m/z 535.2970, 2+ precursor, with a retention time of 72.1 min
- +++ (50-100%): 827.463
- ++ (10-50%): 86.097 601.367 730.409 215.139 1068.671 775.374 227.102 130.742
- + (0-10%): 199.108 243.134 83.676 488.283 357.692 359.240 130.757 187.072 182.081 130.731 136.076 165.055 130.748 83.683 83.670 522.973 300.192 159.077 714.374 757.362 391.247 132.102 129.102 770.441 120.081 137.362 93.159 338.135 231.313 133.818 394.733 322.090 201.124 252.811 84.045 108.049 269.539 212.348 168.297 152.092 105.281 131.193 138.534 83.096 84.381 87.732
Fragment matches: y1 132.102; y3 359.240; y4 488.283; y5 601.367; y6 730.409; y7 827.463; b2 243.134; a2 215.139; EP-CO internal 199.108; EP internal 227.102; imm(E-H2O) 84.045; imm(L/I) 86.097
What it could be: {"LEPELEARL": "secure"}
Mods: none; Explained intensity: 64%; Bond coverage: 6 of 8; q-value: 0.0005; Stretches of unproven order: L1-E2, A7-R8

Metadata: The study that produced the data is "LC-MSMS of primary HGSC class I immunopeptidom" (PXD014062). Organism(s): Homo sapiens. Conditions of this sample: material: ovarian tumor tissue; clinical group: high-grade serous ovarian carcinoma; extract: MHC class I immunoprecipitated peptides (W6/32). Peptides analyzed as is, no protease digest. Data were collected on Q Exactive HF.